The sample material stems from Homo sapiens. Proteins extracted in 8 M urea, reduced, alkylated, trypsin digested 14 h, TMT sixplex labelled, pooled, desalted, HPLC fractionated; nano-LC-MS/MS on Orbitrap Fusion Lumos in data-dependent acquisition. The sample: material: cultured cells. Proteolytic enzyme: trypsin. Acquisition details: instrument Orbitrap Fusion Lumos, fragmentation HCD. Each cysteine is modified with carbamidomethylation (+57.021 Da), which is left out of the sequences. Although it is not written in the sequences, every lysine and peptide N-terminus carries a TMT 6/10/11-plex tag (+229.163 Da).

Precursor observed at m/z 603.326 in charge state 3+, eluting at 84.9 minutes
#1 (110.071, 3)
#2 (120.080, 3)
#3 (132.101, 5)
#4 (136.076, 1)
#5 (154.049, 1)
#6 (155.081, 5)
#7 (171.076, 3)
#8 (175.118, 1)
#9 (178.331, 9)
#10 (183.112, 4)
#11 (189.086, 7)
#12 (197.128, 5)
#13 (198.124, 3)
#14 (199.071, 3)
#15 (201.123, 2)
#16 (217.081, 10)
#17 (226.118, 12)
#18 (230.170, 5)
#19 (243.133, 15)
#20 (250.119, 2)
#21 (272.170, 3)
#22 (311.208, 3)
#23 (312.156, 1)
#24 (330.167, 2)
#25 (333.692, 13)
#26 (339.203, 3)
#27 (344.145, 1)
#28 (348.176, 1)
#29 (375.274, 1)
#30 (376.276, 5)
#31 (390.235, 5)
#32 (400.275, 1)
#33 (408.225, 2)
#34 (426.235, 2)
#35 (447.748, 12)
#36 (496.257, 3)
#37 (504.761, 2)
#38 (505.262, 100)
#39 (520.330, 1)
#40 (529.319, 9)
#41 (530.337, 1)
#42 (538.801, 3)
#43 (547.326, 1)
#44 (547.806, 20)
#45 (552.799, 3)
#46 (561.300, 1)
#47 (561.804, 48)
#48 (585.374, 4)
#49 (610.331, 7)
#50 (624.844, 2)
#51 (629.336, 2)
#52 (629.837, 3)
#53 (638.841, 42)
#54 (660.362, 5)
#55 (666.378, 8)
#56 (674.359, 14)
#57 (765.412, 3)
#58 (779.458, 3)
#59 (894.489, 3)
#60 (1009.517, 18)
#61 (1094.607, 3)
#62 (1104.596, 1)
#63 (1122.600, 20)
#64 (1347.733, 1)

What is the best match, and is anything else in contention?
AVEHLDDLPGALSEL
Confidence: 99%

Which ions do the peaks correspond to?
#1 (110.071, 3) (imm H)
#2 (120.080, 3) (n/a)
#3 (132.101, 5) (y1)
#4 (136.076, 1) (n/a)
#5 (154.049, 1) (n/a)
#6 (155.081, 5) (int(PG))
#7 (171.076, 3) (n/a)
#8 (175.118, 1) (n/a)
#9 (178.331, 9) (n/a)
#10 (183.112, 4) (int(LS-H2O))
#11 (189.086, 7) (int(SE-CO))
#12 (197.128, 5) (n/a)
#13 (198.124, 3) (n/a)
#14 (199.071, 3) (int(SE-H2O))
#15 (201.123, 2) (int(LS))
#16 (217.081, 10) (int(SE))
#17 (226.118, 12) (int(PGA))
#18 (230.170, 5) (whole tag)
#19 (243.133, 15) (y2-H2O)
#20 (250.119, 2) (n/a)
#21 (272.170, 3) (n/a)
#22 (311.208, 3) (n/a)
#23 (312.156, 1) (n/a)
#24 (330.167, 2) (y3-H2O)
#25 (333.692, 13) (b4++)
#26 (339.203, 3) (int(LPGA))
#27 (344.145, 1) (int(LDD))
#28 (348.176, 1) (y3)
#29 (375.274, 1) (n/a)
#30 (376.276, 5) (n/a)
#31 (390.235, 5) (b5++)
#32 (400.275, 1) (b2)
#33 (408.225, 2) (n/a)
#34 (426.235, 2) (int(PGALS))
#35 (447.748, 12) (b6++)
#36 (496.257, 3) (b7-H2O++)
#37 (504.761, 2) (n/a)
#38 (505.262, 100) (b7++)
#39 (520.330, 1) (n/a)
#40 (529.319, 9) (b3)
#41 (530.337, 1) (n/a)
#42 (538.801, 3) (n/a)
#43 (547.326, 1) (n/a)
#44 (547.806, 20) (n/a)
#45 (552.799, 3) (b8-H2O++)
#46 (561.300, 1) (n/a)
#47 (561.804, 48) (b8++)
#48 (585.374, 4) (n/a)
#49 (610.331, 7) (b9++)
#50 (624.844, 2) (n/a)
#51 (629.336, 2) (n/a)
#52 (629.837, 3) (b10-H2O++)
#53 (638.841, 42) (b10++)
#54 (660.362, 5) (n/a)
#55 (666.378, 8) (b4)
#56 (674.359, 14) (b11++)
#57 (765.412, 3) (b13-H2O++)
#58 (779.458, 3) (b5)
#59 (894.489, 3) (b6)
#60 (1009.517, 18) (b7)
#61 (1094.607, 3) (a8)
#62 (1104.596, 1) (b8-H2O)
#63 (1122.600, 20) (b8)
#64 (1347.733, 1) (n/a)